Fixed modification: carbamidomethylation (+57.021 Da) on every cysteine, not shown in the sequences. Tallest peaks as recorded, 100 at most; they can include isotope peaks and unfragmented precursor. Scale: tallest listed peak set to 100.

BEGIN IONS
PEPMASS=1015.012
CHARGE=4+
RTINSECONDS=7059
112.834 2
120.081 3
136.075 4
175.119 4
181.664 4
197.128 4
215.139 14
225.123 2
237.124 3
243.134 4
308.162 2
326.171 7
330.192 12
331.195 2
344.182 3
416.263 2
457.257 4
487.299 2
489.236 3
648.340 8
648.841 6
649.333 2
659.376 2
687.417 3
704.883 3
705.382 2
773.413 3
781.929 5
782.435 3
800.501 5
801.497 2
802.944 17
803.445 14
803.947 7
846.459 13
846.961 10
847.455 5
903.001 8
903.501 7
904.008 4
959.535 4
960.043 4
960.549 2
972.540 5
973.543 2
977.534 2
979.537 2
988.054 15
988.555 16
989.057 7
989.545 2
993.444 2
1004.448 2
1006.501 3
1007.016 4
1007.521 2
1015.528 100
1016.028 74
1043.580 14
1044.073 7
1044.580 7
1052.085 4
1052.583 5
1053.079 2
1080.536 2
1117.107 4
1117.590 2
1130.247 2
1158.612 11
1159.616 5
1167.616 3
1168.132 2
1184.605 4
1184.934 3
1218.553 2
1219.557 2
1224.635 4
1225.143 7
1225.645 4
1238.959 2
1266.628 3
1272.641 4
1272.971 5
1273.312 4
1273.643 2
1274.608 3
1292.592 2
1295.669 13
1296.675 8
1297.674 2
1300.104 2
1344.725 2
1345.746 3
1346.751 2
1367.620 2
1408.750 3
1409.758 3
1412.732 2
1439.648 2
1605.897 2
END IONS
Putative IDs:
  EITYYDAEHLGFAVDTEQGLLSPVIHDAGDLSLAGLAR (0.99)
Theoretical neutral mass: 4056.0116 Da
Share of listed intensity explained: 51%
Backbone bonds with an ion: 21 of 37
Protein match: Dihydrolipoyllysine-residue acetyltransferase component of pyruvate dehydrogenase complex (dlaT, P9WIS7)
Position in protein: 402-439
Taxon: Mycobacterium tuberculosis
Fragment ions: {"802.944": "y(16)^2", "988.555": "y(20)^2 13C", "988.054": "y(20)^2", "215.139": "a(2)", "803.445": "y(16)^2 13C", "1043.580": "y(11)", "846.459": "y(17)^2", "1295.669": "y(13)", "1158.612": "y(12)", "846.961": "y(17)^2 13C", "903.001": "y(18)^2", "1296.675": "y(13) 13C", "648.340": "y(13)^2", "989.057": "y(20)^2 13C2", "903.501": "y(18)^2 13C", "1225.143": "y(24)^2 13C", "1044.580": "y(11) 13C", "326.171": "b(3)-H2O", "803.947": "y(16)^2 13C2", "648.841": "y(13)^2 13C", "1159.616": "y(12) 13C", "1052.583": "y(21)^2 13C", "972.540": "y(10)", "800.501": "y(8)", "847.455": "y(17)^2 13C2", "1224.635": "y(24)^2", "959.535": "y(19)^2", "136.075": "imm Y", "197.128": "int(PV)", "904.008": "y(18)^2 13C2", "960.043": "y(19)^2 13C", "1225.645": "y(24)^2 13C2", "1052.085": "y(21)^2", "243.134": "b(2)", "175.119": "y(1)", "704.883": "y(14)^2", "120.081": "imm F", "344.182": "b(3)", "687.417": "y(7)", "1409.758": "y(14) 13C", "1408.750": "y(14)", "489.236": "b(4)-H2O", "1053.079": "y(21)^2 13C2", "416.263": "y(4)", "705.382": "y(14)^2 13C", "1439.648": "b(12)", "973.543": "y(10) 13C", "487.299": "y(5)", "979.537": "y(20)-NH3^2", "1297.674": "y(13) 13C2", "1292.592": "b(11)", "801.497": "y(8) 13C", "960.549": "y(19)^2 13C2", "225.123": "b(2)-H2O"}

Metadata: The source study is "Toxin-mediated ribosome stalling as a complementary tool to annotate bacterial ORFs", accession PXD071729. Organism of origin: Mycobacterium tuberculosis H37Rv. Protease used: trypsin. MS/MS acquired on Orbitrap Eclipse.